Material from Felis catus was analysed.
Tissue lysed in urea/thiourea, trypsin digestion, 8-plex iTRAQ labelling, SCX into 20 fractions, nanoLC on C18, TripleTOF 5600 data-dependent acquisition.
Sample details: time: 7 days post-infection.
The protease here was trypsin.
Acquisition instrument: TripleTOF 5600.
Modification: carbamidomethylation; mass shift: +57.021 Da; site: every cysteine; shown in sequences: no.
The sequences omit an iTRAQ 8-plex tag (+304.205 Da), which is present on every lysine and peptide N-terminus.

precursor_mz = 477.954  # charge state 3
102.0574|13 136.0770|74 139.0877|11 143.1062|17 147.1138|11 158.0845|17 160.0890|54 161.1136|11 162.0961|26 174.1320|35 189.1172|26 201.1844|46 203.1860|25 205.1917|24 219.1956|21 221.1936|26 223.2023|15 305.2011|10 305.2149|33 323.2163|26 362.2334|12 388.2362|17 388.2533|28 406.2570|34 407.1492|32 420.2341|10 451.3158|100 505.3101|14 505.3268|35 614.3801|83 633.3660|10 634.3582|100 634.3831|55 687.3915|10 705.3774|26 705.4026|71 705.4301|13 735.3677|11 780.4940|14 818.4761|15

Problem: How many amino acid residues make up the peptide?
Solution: The peptide is 7 residues long.

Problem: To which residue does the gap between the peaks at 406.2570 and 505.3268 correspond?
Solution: With a residue mass of 99.0684, valine (V) matches the gap of 99.0698.

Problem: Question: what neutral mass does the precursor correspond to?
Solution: (m/z − 1.00728) × 3 = 1430.840 Da.

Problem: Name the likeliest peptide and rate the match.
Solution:
1. TVEALYK (99%)

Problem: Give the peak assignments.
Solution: y1 at 451.3158, y2 at 614.3801, b1 at 406.2570, b2 at 505.3268, b4 at 705.4026, y4-H2O at 780.4940, b4-H2O at 687.3915, imm Y at 136.0770

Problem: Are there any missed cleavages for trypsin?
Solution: Zero missed sites.

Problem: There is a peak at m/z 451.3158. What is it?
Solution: m/z 451.3158 is y1: the last residue (K), charge 1+.

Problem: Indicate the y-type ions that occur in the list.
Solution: y1 and y2.